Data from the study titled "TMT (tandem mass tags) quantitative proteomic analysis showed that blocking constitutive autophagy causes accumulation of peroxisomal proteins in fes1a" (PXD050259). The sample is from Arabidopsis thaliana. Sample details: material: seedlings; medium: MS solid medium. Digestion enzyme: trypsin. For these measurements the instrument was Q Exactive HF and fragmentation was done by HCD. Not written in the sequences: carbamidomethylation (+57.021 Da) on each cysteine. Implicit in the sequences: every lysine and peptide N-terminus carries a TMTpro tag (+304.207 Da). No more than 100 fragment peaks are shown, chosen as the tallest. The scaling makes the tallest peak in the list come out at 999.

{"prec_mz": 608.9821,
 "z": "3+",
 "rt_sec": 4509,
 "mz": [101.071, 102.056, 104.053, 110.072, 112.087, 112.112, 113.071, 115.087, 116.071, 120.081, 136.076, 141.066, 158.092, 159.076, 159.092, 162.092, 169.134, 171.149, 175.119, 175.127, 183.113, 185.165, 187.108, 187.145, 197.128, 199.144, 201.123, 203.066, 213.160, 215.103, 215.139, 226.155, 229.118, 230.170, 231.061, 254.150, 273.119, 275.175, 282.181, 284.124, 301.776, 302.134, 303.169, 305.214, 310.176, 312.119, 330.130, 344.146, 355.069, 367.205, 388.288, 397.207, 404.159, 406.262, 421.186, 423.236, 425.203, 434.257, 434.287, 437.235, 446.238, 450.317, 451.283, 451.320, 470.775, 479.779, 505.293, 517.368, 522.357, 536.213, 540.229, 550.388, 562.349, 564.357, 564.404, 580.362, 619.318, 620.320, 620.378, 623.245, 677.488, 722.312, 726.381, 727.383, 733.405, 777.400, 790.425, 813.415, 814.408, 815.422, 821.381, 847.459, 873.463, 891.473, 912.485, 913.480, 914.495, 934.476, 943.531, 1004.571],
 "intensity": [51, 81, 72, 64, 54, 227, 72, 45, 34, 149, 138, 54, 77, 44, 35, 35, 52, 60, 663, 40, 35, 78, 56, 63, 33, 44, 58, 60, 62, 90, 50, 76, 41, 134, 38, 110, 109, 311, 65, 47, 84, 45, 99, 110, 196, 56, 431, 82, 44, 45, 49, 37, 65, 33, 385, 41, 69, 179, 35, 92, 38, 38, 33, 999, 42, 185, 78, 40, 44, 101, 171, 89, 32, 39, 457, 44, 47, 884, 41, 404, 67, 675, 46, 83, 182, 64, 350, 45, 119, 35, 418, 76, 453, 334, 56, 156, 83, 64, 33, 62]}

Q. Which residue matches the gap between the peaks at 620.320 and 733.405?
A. Delta = 113.085; match: leucine or isoleucine (L/I) (residue mass 113.084).

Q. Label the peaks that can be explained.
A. imm. E 102.056; imm. M 104.053; imm. R-NH3 112.087; GT-H2O internal 141.066; y1-NH3+ 158.092; GT internal 159.076; VV-CO internal 171.149; y1+ 175.119; LV-CO internal 185.165; VS internal 187.108; TL-CO internal 187.145; TL-H2O internal 197.128; VV internal 199.144; DL-CO internal 201.123; SD internal 203.066; LV internal 213.160; TL internal 215.139; DL internal 229.118; y2-NH3+ 273.119; VSD-H2O internal 284.124; VSD internal 302.134; intact tag 305.214; y3-NH3+ 404.159; a1+ 406.262; y3+ 421.186; b1+ 434.257; b2+ 505.293; y4+ 536.213; b3+ 620.320; y5+ 623.245; y6+ 722.312; b4+ 733.405; b5+ 790.425; y7+ 821.381; b6-H2O+ 873.463; b6+ 891.473

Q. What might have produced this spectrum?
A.
- EADLGTLVVSDMDR: confident

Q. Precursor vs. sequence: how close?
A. Theoretical m/z 608.9826; mass error -0.8 ppm.

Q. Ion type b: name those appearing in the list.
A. b1, b2, b3, b4, b5 and b6.

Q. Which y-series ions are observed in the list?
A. y1, y3, y4, y5, y6 and y7.